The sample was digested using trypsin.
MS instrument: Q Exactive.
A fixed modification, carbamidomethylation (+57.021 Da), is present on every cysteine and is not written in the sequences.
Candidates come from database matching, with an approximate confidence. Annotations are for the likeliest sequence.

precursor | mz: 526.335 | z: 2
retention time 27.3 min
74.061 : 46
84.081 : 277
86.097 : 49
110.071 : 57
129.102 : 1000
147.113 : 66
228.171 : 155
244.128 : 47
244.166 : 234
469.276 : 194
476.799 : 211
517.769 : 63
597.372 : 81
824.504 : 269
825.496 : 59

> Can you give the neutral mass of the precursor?
It is 1050.655 Da, since (m/z − 1.00728) × 2 gives that value.

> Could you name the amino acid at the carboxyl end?
Lysine, i.e. K.

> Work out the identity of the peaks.
y(1): 147.113
y(2): 244.166
y(4): 469.276
y(5): 597.372
y(7): 824.504
y(8)++: 476.799
b(2): 228.171
y(1)-H2O: 129.102
Imm-K-NH3: 84.081

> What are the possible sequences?
VKVQKPQPK [99%]

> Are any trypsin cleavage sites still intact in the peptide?
1 missed: after K2.

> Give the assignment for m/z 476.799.
Assignment for m/z 476.799: y(8)++, i.e. the last 8 residues (KVQKPQPK), charge 2+.